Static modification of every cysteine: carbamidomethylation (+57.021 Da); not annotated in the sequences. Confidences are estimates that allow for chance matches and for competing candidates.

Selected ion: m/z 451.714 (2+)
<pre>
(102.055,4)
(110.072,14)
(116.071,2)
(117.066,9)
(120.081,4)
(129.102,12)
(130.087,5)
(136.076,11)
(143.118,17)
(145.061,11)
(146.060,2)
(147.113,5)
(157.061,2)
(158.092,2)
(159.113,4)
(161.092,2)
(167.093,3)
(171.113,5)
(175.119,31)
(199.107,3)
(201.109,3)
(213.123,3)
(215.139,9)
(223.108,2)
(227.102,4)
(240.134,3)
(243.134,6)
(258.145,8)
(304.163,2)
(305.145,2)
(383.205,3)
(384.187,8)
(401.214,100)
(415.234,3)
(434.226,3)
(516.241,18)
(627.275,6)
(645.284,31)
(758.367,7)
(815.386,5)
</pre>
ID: SGLEDPER
Posterior probability: 0.99
Could also be: none close
Formula: C36H59N11O16 | Share of listed intensity explained: 78% | Bond coverage: 7 of 7 | From protein: Myosin-10 (PAL_GLEAN10010236, L5JXR9) | Location: 33-40 | Order not shown by the fragments: none
Peak assignments: 102.055 immonium E, 117.066 a2, 143.118 int GL-CO, 145.061 b2, 158.092 y1-NH3, 171.113 int GL, 175.119 y1, 199.107 int PE-CO, 215.139 int LE-CO, 227.102 int PE, 240.134 b3-H2O, 243.134 int LE, 258.145 b3, 304.163 y2, 383.205 y3-H2O, 384.187 y3-NH3, 401.214 y3, 516.241 y4, 627.275 y5-H2O, 645.284 y5, 758.367 y6, 815.386 y7

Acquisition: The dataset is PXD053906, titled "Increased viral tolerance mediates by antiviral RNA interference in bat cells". This sample is of Pteropus alecto origin. Sample conditions: strain: PaKi (bat kidney cell line); material: cell lysate immunoprecipitate; treatment: Sindbis virus (SINV-GFP) infection; dose: MOI 0.5; time: 24 h post infection; extract: J2 anti-dsRNA antibody pull-down. The enzyme used for digestion was trypsin. Mass spectrometer Q Exactive HF, fragmentation HCD.